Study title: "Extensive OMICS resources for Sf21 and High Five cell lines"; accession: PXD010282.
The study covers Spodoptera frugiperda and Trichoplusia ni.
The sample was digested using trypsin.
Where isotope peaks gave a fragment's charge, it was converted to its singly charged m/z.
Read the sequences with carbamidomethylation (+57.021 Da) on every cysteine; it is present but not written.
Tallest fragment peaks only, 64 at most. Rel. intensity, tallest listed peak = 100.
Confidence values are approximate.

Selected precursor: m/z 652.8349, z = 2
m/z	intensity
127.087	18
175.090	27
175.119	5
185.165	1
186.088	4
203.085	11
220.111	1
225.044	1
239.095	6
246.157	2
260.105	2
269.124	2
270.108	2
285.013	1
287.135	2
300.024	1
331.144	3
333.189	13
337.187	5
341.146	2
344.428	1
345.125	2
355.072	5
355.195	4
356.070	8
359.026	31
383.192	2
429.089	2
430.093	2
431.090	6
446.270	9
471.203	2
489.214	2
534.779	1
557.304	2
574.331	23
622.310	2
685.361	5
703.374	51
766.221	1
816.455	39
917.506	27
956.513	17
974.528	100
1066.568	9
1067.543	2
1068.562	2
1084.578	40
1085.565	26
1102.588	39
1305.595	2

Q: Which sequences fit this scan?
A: AMQGTIEQLSAR (0.99)

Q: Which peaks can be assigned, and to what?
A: 175.090 (a(2)) | 175.119 (y(1)) | 186.088 (int(QG)) | 203.085 (b(2)) | 246.157 (y(2)) | 260.105 (int(MQ)) | 269.124 (int(QGT-H2O)) | 287.135 (int(QGT)) | 331.144 (b(3)) | 333.189 (y(3)) | 446.270 (y(4)) | 471.203 (b(5)-H2O) | 489.214 (b(5)) | 557.304 (y(5)-NH3) | 574.331 (y(5)) | 685.361 (y(6)-H2O) | 703.374 (y(6)) | 816.455 (y(7)) | 917.506 (y(8)) | 956.513 (y(9)-H2O) | 974.528 (y(9)) | 1084.578 (y(10)-H2O) | 1085.565 (y(10)-NH3) | 1102.588 (y(10))

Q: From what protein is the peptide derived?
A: Kinesin-like protein KIF21A isoform X1 (LOC118270109, A0A9R0EY59, Spodoptera frugiperda), residues 435 to 446 (shared; other genes: 2).